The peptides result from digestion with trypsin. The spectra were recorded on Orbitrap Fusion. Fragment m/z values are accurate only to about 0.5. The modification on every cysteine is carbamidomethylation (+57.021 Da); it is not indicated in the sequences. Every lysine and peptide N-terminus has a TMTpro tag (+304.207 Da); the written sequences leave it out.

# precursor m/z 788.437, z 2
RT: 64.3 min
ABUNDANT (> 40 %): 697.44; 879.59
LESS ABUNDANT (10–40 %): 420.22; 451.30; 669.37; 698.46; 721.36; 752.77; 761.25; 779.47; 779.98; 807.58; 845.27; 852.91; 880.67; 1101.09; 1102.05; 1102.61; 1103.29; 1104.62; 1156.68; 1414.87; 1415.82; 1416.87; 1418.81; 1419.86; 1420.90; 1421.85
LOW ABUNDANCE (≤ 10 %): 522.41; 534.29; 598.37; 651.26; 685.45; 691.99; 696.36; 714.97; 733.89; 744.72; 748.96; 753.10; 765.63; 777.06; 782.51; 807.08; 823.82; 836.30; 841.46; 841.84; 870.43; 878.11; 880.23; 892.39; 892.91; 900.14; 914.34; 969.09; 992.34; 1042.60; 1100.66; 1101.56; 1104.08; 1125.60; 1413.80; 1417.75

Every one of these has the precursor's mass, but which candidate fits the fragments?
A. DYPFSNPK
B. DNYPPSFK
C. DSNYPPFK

Option B.

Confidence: 99%
Fragment ions:
420.22: b1+
451.30: y1+
534.29: b2+
598.37: y2+
669.37: a3+
685.45: y3+
697.44: b3+
698.46: b3+ 13C
765.63: y4-NH3+
779.47: parent-H2O++
782.51: y4+
879.59: y5+
1042.60: y6+
1125.60: b7+
1156.68: y7+